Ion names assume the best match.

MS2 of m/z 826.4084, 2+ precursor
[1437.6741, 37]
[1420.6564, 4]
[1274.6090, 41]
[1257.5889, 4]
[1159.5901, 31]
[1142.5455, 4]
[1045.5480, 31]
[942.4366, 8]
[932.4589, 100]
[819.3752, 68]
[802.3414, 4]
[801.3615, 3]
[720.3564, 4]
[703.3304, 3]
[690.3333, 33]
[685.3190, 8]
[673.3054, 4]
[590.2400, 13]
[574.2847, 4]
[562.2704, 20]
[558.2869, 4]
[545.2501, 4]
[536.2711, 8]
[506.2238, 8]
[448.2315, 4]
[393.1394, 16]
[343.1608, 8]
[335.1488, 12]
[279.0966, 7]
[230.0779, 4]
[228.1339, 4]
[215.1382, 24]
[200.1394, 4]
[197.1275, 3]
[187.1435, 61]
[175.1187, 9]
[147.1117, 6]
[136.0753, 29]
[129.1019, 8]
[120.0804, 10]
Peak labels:
m/z 175.1187: y1
m/z 335.1488: y2
m/z 448.2315: y3
m/z 562.2704: y4
m/z 690.3333: y5
m/z 819.3752: y6
m/z 932.4589: y7
m/z 1045.5480: y8
m/z 1159.5901: y9
m/z 1274.6090: y10
m/z 1437.6741: y11
m/z 215.1382: b2
m/z 720.3564: b6
m/z 545.2501: y4-NH3
m/z 673.3054: y5-NH3
m/z 801.3615: y6-H2O
m/z 802.3414: y6-NH3
m/z 1257.5889: y10-NH3
m/z 1420.6564: y11-NH3
m/z 197.1275: b2-H2O
m/z 590.2400: b5-NH3
m/z 703.3304: b6-NH3
m/z 187.1435: a2
m/z 200.1394: internal NL-CO
m/z 228.1339: internal NL
m/z 230.0779: internal DN
m/z 279.0966: internal YD
m/z 343.1608: internal DNL
m/z 393.1394: internal YDN
m/z 506.2238: internal LYDN
m/z 136.0753: immonium Y
Match: TLYDNLLEQNLC[Carbamidomethyl]R
ID confidence: 0.99
PTMs: carbamidomethylation on C12
Explained intensity: 91%
Backbone bonds with an ion: 11 of 12
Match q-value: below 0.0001
Observed mass: 1650.802 Da
Order not fixed by the main ion series: T1-L2

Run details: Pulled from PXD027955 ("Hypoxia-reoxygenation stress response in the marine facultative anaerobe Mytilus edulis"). The sample was prepared from Mytilus edulis. Experimental condition: material: digestive gland mitochondria; extract: phosphoprotein enrichment; treatment: hypoxia-reoxygenation (10 min anoxia, 15 min reoxygenation). Digestion was done with trypsin. Run on Q Exactive.